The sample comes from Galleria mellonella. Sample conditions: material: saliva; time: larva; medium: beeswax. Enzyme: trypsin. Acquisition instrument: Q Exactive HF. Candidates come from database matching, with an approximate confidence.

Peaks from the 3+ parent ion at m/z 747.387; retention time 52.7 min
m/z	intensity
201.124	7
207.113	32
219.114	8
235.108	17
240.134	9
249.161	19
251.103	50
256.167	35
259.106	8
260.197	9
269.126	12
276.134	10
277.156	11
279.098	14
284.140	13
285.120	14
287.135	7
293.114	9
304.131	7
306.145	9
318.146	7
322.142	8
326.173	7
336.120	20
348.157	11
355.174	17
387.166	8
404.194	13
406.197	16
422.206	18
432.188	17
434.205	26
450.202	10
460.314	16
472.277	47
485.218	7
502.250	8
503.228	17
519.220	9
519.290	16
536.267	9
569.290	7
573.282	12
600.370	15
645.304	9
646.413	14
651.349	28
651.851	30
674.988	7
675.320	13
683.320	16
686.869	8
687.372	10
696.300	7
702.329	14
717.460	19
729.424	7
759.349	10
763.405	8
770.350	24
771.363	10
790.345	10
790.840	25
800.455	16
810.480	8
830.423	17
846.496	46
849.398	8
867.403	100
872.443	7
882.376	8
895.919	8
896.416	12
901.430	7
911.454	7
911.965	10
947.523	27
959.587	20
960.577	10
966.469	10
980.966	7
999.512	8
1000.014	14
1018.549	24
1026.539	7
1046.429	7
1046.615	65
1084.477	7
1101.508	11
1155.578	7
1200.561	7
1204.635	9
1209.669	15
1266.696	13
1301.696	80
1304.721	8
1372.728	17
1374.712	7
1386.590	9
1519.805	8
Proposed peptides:
1. AIAYSGSAFAPWAFAEKPVEK | 0.99
Elemental formula: C107H154N24O29; Cleavages seen: 12 of 20; Protein match: Carboxylic ester hydrolase (LOC113514626, A0ABM3MP66); Location: 225-245; Protein's organism: Galleria mellonella; Order not shown by the fragments: A1-A3, S5-A8, P18-K21
Marked peaks:
y4	472.277
y5 +K	600.370
y6 +E	729.424
y7 +A	800.455
y8 +F	947.523
y9 +A	1018.549
y10 +W	1204.635
y11 +P	1301.696
y11++	651.349
y12 +A	1372.728
y12++	686.869
y13 +F	1519.805
y17++	911.454
b3 +AIA	256.167
y15-H2O++	830.423
internal AYS-H2O	304.131
internal SAF	306.145
internal AYS	322.142
internal PVE	326.173
internal FAE	348.157
internal APW	355.174
internal PWAFA	573.282
internal PWAFAE	702.329
y11++ isotope	651.851
y12++ isotope	687.372